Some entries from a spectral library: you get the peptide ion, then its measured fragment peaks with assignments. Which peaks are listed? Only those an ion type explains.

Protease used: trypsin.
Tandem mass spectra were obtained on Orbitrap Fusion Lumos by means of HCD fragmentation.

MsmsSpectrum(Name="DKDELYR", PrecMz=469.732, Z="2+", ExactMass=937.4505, peak_mz=[102.055, 136.075, 175.119, 226.118, 338.181, 359.155, 403.705, 412.219, 451.264, 580.310, 695.336], intensity=[0.09, 0.21, 0.43, 0.24, 0.11, 0.10, 0.09, 0.19, 0.10, 0.25, 1.00], label=["imm. E", "imm. Y", "y1", "b2-H2O", "y2", "b3", "y6-NH3(2+)", "y6(2+)", "y3", "y4", "y5"])
ID confidence: 0.99